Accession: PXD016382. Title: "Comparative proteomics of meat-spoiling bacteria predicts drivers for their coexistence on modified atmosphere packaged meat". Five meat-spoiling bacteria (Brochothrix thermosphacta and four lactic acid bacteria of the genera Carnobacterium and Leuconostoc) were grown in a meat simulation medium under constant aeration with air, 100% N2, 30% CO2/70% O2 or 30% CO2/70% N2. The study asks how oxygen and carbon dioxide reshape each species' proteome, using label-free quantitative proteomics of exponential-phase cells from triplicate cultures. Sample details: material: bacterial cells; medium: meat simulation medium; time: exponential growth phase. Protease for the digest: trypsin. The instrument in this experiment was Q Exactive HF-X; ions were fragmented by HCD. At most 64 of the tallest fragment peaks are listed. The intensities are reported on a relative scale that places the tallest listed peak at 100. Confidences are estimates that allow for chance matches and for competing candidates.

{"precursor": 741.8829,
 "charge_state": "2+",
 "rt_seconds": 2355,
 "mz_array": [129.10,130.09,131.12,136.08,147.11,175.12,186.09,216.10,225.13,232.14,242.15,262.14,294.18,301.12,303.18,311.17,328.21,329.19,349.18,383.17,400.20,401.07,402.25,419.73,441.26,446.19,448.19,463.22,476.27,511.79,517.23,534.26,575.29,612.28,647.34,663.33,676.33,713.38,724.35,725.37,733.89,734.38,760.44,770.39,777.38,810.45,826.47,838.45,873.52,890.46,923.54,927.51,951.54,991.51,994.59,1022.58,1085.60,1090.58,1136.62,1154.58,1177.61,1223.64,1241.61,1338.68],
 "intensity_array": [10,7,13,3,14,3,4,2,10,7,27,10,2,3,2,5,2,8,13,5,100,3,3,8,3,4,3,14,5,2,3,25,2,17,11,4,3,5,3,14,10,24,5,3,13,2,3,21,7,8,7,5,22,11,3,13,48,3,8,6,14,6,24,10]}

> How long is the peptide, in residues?
The peptide has 13 residues.

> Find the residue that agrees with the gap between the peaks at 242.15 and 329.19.
The residue matching the gap of 87.04 is serine (S), residue mass 87.03.

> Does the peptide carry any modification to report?
Yes, it bears oxidation on M9.

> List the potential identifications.
IQSYTINNM[Oxidation]GIGR [confident]

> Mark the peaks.
242.15 [b2], 1241.61 [y11], 1177.61 [y11-CH4SO], 777.38 [y7], 991.51 [y9], 225.13 [b2-NH3], 329.19 [b3], 890.46 [y8], 232.14 [y2], 1154.58 [y10], 713.38 [y7-CH4SO], 927.51 [y9-CH4SO], 311.17 [b3-H2O], 663.33 [y6], 402.25 [y4], 1090.58 [y10-CH4SO], 676.33 [y12-H2O^2], 136.08 [immonium Y], 175.12 [y1], 826.47 [y8-CH4SO], 575.29 [b5-H2O]

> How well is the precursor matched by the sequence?
From the calculated m/z, 741.8721, an error of +14.5 ppm follows.

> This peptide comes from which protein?
Alkyl hydroperoxide reductase C (KII88_07190, A0AB35G026, Leuconostoc gelidum), residues 133 to 145; the same sequence is also encoded elsewhere (other genes: 1).

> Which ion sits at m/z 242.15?
The peak at m/z 242.15 is assigned to b2, which represents the first 2 residues (IQ), charge 1+.